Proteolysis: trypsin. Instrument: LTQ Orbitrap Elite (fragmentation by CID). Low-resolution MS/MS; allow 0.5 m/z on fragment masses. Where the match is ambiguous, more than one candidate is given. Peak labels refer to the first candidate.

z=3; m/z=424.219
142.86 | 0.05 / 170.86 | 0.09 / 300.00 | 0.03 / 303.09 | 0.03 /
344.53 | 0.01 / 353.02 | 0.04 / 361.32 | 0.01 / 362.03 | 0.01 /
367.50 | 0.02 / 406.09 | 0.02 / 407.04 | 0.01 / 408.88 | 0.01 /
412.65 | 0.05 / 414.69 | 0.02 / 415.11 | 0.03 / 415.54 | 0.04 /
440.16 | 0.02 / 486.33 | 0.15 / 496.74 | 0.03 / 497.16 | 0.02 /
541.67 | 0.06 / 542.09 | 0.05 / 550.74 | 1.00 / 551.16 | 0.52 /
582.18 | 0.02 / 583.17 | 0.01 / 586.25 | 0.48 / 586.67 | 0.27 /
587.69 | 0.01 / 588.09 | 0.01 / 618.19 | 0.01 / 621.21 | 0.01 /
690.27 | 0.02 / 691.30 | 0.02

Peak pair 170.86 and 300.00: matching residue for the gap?
The residue matching the gap of 129.14 is glutamate (E), residue mass 129.04.

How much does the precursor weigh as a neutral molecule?
1269.635 Da, found by subtracting 1.00728 from the m/z and multiplying the difference by 3.

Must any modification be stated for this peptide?
No, nothing to report.

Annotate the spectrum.
y2 +KR = 303.09; y7²⁺ = 412.65; y8²⁺ +F = 486.33; y9²⁺ +E = 550.74; y9³⁺ = 367.50; y10²⁺ +A = 586.25; b2 +VA = 170.86; b3 +E = 300.00; y9-H2O²⁺ = 541.67

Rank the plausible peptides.
VAEFTSAFDKR
Confidence: 99%

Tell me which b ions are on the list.
b2 and b3.

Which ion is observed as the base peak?
m/z 550.74 is assigned as y9²⁺, that is, the last 9 residues (EFTSAFDKR), charge 2+.

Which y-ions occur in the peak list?
y2, y7, y8, y9 and y10.